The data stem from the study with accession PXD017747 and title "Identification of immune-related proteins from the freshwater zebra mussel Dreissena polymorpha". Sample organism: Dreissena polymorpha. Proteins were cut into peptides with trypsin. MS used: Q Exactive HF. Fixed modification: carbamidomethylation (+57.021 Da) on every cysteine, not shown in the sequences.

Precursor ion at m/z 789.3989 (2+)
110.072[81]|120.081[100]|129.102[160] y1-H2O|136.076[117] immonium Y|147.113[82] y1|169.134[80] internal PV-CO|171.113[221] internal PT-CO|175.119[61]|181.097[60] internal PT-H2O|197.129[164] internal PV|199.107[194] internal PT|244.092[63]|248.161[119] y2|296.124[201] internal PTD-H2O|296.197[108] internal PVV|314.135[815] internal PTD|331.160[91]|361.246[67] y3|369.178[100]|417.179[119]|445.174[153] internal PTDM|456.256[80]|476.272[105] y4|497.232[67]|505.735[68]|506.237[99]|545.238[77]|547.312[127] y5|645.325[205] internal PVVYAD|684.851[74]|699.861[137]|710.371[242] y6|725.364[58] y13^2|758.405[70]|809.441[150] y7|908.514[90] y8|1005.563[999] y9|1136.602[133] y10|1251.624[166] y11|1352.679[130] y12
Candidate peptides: {"GAPTDMPVVYADITK": "99%"}
Modified residues: none; Precursor error: +1.6 ppm; Cleavages seen: 13 of 14; Measured neutral mass: 1576.783 Da